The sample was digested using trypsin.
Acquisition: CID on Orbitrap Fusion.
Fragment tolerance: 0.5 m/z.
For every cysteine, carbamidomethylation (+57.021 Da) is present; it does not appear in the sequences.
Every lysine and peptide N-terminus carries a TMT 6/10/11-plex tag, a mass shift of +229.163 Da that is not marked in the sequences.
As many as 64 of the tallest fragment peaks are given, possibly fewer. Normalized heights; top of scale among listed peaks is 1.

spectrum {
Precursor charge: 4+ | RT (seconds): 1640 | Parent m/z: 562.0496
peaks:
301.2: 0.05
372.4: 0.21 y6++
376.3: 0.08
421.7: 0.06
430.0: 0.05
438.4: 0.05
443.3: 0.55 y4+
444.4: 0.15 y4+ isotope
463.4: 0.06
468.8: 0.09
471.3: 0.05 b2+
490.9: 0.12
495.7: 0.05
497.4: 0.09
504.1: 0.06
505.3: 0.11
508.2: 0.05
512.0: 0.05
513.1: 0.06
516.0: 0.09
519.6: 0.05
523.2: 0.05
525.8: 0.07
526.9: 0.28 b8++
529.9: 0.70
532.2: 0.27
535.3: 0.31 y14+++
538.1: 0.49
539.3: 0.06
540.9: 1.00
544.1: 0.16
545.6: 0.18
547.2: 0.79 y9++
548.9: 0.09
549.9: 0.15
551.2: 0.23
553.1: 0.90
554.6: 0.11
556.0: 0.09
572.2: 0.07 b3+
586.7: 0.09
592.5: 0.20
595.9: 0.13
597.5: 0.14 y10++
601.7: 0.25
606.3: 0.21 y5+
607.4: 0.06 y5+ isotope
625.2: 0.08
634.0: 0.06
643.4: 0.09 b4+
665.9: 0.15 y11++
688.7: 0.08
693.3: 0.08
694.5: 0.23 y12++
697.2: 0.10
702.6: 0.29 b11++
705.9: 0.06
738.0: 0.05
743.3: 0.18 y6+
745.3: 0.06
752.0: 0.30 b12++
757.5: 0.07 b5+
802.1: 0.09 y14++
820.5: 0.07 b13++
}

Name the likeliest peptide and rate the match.
  QLTANTGHTIHVHYPGNR - 0.99

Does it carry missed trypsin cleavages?
It has none.

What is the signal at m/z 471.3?
Identity of m/z 471.3: b2+ - the first 2 residues (QL), charge 1+.

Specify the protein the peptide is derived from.
E3 ubiquitin-protein ligase HUWE1 (HUWE1, Q7Z6Z7), residues 2552 to 2569.